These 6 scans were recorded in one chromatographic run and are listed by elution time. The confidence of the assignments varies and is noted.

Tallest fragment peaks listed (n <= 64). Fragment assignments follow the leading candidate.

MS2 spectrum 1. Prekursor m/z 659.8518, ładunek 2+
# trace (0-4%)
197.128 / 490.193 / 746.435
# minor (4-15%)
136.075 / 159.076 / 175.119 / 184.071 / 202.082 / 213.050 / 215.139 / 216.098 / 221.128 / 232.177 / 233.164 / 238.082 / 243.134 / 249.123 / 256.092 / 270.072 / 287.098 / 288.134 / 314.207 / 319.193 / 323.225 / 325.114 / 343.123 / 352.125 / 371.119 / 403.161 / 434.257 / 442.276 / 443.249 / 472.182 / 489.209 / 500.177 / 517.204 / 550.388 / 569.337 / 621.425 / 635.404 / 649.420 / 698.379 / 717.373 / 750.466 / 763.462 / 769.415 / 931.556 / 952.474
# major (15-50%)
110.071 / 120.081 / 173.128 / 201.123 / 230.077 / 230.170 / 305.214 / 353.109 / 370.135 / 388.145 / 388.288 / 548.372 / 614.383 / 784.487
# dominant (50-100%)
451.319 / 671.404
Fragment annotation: imm F = 120.081, imm Y = 136.075, int. GT = 159.076, a(2) = 202.082, b(2)-NH3 = 213.050, int. TF-CO = 221.128, b(2) = 230.077, int. TF = 249.123, b(3)-NH3 = 270.072, b(3) = 287.098, cleaved tag = 305.214, b(4)-H2O = 370.135, b(4)-NH3 = 371.119, b(4) = 388.145, y(1) = 451.319, b(5)-H2O = 517.204, y(2) = 614.383, y(3) = 671.404, y(4) = 784.487, y(5) = 931.556
Call: NDGTFIGYK[TMTpro] (0.99)
Theoretical neutral mass: 1317.6890 Da | Cleavages seen: 7 of 8 | Protein match: RAC-alpha serine/threonine-protein kinase (Akt1, P31750)

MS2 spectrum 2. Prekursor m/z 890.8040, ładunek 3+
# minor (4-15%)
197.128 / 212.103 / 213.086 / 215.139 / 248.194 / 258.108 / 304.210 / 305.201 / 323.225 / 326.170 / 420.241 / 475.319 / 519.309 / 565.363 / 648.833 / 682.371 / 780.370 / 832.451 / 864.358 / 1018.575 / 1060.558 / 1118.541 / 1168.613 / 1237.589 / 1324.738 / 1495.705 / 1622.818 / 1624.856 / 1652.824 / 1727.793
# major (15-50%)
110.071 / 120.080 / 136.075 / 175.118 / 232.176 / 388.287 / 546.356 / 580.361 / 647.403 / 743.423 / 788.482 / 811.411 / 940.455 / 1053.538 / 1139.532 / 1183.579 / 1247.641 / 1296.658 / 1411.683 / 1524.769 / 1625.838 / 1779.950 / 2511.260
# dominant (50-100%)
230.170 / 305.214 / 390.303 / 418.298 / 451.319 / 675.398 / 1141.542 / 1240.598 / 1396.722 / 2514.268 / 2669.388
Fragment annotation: imm Y = 136.075, cleaved tag = 305.214, a(1) = 390.303, b(1) = 418.298, y(1) = 451.319, b(2) = 546.356, y(2) = 580.361, a(3) = 647.403, y(8)++ = 648.833, b(3) = 675.398, y(3) = 743.423, b(4) = 788.482, b(6) = 1018.575, y(16)-NH3++ = 1118.541, y(7) = 1183.579, y(8) = 1296.658, y(9) = 1411.683, y(10) = 1524.769, y(11) = 1652.824
Call: [TMTpro]-IQEITEQLDITTSEYEK[TMTpro] and a sodium ion in place of a proton (+21.982 Da), position not fixed by the fragments (0.90)
Protein match: 60 kDa heat shock protein, mitochondrial (Hspd1, P63038)

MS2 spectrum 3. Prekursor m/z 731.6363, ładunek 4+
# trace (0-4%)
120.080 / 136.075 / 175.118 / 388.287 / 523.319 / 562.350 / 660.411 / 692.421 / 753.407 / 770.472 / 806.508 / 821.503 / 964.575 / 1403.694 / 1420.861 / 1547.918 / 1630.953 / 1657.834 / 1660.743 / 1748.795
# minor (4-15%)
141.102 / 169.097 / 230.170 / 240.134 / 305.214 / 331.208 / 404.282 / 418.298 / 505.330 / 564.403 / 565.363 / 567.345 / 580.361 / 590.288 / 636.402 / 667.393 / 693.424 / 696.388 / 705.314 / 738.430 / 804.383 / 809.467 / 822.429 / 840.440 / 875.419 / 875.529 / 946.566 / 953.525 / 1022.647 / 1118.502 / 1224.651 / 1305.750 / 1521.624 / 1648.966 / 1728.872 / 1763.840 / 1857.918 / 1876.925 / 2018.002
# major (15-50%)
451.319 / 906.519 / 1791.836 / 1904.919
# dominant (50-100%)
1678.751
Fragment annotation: imm Y = 136.075, int. PA-CO = 141.102, int. PA = 169.097, int. PAA = 240.134, cleaved tag = 305.214, b(1) = 404.282, y(1) = 451.319, y(2)-H2O = 562.350, b(2) = 567.345, y(2) = 580.361, y(3) = 667.393, b(3) = 696.388, y(4) = 738.430, b(4) = 753.407, y(5) = 809.467, b(5)-H2O = 822.429, b(5) = 840.440, y(6) = 906.519, b(6) = 953.525, b(10) = 1403.694, y(12) = 1657.834, b(12)-H2O = 1660.743, b(12) = 1678.751, y(13) = 1728.872, a(13) = 1763.840, b(13) = 1791.836, y(14) = 1857.918, a(14) = 1876.925, b(14) = 1904.919, b(15) = 2018.002
Call: [TMTpro]-VYEGSILEADC[Carbamidomethyl]DILIPAASEK[TMTpro] with a sodium ion in place of a proton (+21.982 Da); the site is not settled (0.90)
Protein match: Glutamate dehydrogenase 1, mitochondrial (Glud1, P26443)

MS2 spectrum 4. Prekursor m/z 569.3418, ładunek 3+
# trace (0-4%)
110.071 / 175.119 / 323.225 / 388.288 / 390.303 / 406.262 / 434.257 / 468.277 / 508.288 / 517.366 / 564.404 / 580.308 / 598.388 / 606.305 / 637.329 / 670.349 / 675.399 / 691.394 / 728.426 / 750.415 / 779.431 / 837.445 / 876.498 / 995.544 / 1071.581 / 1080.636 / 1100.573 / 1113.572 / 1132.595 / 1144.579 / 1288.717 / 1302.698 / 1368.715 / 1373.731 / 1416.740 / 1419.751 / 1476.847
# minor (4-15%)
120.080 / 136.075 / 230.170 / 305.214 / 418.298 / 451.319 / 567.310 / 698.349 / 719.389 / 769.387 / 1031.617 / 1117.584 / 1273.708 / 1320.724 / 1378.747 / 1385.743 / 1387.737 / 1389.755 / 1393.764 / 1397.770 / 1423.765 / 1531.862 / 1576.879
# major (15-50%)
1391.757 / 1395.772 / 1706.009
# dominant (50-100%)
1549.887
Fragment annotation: -
Call: none found

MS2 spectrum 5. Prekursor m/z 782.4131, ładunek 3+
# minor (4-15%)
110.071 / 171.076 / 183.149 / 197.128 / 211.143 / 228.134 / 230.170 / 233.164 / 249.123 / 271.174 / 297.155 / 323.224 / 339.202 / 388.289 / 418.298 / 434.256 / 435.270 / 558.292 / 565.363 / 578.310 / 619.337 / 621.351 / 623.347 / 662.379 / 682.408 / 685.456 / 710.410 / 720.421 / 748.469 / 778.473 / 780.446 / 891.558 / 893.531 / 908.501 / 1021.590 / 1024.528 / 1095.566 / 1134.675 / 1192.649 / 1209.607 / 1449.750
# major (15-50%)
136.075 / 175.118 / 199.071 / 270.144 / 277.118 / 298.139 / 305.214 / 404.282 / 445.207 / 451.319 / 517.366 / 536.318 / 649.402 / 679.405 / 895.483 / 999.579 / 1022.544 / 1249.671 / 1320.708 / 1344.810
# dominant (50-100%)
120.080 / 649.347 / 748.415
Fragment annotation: imm F = 120.080, y(1) = 175.118, int. LN = 228.134, int. TF = 249.123, y(2)-NH3 = 271.174, int. FE = 277.118, cleaved tag = 305.214, b(1) = 434.256, y(3) = 435.270, y(4) = 536.318, b(3) = 578.310, a(4) = 621.351, b(4) = 649.347, y(5) = 649.402, a(5) = 720.421, b(5) = 748.415, y(6) = 748.469, b(6) = 895.483, y(7) = 908.501, y(8) = 1022.544, b(7) = 1024.528, b(8) = 1095.566, y(10) = 1192.649, b(10) = 1209.607, y(11) = 1249.671, y(12) = 1320.708, y(13) = 1449.750
Call: [TMTpro]-ESGAVFEAGGLNC[Carbamidomethyl]VLTFIR via the M+1 peak (0.99)
Theoretical neutral mass: 2343.2218 Da | Cleavages seen: 16 of 18 | Protein match: E3 ubiquitin-protein ligase HECTD1 (Hectd1, Q69ZR2)

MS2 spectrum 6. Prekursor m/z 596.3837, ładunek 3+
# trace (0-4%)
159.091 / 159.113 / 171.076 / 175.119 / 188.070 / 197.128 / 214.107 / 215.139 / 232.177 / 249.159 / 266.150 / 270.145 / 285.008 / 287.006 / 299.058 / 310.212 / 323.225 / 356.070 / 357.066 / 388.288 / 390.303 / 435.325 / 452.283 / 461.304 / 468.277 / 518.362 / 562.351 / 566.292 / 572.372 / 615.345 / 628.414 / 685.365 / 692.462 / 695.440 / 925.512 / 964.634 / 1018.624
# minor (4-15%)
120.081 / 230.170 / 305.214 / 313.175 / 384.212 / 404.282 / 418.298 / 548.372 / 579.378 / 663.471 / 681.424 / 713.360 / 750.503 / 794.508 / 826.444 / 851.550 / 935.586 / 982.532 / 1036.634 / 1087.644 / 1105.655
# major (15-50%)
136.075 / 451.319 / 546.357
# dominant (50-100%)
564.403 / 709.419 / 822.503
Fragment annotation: imm Y = 136.075, int. IT-H2O = 197.128, int. IT = 215.139, cleaved tag = 305.214, a(1) = 390.303, b(1) = 418.298, y(1) = 451.319, a(2) = 518.362, b(2) = 546.357, y(2) = 564.403, y(3) = 663.471, a(3) = 681.424, b(3) = 709.419, y(4) = 750.503, a(4) = 794.508, b(4) = 822.503, y(5) = 851.550, b(5) = 935.586, y(6) = 964.634, b(6)-H2O = 1018.624, b(6) = 1036.634, b(7)-H2O = 1105.655
Call: [TMTpro]-LQYIITSVLK[TMTpro] via the M+1 peak (0.99)
Theoretical neutral mass: 1785.1261 Da | Cleavages seen: 9 of 9 | Protein match: Ubiquitin-conjugating enzyme E2 variant 3 (Uevld, Q3U1V6)

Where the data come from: Source organism: Mus musculus. Experimental condition: material: chondrocytes; extract: total protein (unenriched); fraction: 10. The peptides come from proteins digested with trypsin. Source instrument: Orbitrap Fusion Lumos.